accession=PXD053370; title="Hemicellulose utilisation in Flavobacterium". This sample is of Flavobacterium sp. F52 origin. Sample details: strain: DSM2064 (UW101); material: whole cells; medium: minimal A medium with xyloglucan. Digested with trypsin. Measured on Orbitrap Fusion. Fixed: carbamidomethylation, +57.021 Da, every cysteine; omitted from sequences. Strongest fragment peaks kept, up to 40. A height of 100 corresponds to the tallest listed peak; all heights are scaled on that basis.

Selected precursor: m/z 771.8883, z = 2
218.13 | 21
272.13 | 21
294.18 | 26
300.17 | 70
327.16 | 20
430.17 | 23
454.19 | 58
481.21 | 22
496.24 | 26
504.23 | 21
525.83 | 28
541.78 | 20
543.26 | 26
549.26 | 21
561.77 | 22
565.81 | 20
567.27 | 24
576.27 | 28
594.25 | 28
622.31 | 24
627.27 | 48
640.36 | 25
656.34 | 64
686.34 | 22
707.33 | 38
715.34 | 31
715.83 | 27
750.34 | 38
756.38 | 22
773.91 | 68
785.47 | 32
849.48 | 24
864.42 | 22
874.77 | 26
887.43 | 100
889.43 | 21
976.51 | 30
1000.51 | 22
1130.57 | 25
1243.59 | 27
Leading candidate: LWDQLFIMSDFK [99%]
Theoretical neutral mass: 1541.7588 Da
Error: +2.1 ppm
Matched intensity: 39%
Backbone bonds with an ion: 7 of 11
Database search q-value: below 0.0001
Observed mass: 1541.762 Da
Order not fixed by the main ion series: D3-Q4, F6-I7, S9-D10, F11-K12
Explained peaks: 294.18 (y2 +FK), 496.24 (y4 +SD), 627.27 (y5 +M), 887.43 (y7 +FI), 1000.51 (y8 +L), 1243.59 (y10 +DQ), 622.31 (y10++), 715.34 (y11++ +W), 300.17 (b2 +LW), 543.26 (b4 +DQ), 656.34 (b5 +L), 430.17 (int(WDQ))